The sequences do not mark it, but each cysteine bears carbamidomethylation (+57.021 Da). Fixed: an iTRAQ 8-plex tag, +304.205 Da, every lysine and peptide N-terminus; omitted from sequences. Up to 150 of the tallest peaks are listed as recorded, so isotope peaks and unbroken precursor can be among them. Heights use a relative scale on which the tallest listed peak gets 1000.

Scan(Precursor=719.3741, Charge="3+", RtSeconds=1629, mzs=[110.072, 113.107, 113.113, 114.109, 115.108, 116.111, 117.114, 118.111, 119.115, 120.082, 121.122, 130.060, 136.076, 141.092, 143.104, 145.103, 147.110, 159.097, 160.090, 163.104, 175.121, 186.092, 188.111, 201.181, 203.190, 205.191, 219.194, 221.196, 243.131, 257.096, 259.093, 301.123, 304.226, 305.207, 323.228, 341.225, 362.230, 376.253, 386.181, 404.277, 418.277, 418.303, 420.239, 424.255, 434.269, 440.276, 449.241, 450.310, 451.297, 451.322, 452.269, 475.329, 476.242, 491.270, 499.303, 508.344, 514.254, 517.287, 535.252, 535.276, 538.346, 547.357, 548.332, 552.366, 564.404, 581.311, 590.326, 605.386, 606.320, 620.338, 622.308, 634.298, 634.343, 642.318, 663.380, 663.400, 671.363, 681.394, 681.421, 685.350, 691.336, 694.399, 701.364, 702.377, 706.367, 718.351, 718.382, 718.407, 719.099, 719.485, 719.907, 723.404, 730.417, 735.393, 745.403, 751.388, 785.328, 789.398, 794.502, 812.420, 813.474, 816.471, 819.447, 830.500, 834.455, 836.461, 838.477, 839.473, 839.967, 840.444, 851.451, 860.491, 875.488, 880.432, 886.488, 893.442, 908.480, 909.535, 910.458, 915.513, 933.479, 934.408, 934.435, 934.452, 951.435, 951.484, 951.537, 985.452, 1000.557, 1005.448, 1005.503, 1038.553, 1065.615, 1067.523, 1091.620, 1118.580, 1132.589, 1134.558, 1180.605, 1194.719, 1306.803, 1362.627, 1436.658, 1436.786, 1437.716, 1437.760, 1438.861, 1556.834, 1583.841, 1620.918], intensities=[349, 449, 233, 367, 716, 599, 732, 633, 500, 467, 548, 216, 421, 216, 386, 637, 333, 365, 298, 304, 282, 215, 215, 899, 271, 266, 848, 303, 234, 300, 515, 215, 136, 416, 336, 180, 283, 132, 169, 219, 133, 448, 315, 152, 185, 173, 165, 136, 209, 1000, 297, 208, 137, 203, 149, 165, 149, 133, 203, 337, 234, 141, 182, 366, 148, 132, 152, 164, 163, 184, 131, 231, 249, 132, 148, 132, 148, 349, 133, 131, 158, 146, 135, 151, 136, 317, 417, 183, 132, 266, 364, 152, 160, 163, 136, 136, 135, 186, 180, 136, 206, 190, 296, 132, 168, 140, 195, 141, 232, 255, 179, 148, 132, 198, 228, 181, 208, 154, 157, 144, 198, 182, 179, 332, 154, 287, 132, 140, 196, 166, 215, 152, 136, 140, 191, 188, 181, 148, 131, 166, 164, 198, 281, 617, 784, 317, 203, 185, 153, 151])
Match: DDVGQDALEDIETK
Confidence: 90%
Next best: n/a
Elemental formula: C77[13C]14H150N22[15N]2O35 | Calculated mass: 2155.1106 Da | Precursor error: -4.7 ppm | Explained intensity: 23% | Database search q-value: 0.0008 | Protein: RRM domain-containing protein (Ahy_A07g031393, A0A445C3Q2) | Protein positions: 89-102 | Organism: Arachis hypogaea | Measured neutral mass: 2155.100 Da
Ions assigned: 451.322 y1, 552.366 y2, 681.421 y3, 794.502 y4, 909.535 y5, 1038.553 y6, 420.239 b1, 535.276 b2, 634.343 b3, 934.435 b6, 1005.503 b7, 1118.580 b8, 1362.627 b10, 663.400 y3-H2O, 113.107 tag reporter, 113.113 tag reporter, 114.109 tag reporter, 115.108 tag reporter, 116.111 tag reporter, 117.114 tag reporter, 118.111 tag reporter, 119.115 tag reporter, 121.122 tag reporter

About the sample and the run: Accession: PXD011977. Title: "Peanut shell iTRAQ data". Organism of origin: Arachis hypogaea. Conditions of this sample: run type: fraction series; material: shell; extract: high-pH reversed-phase peptide fraction; itraq channels: mixed treatment conditions. Digestion protease: trypsin. Analysis was carried out on TripleTOF 5600.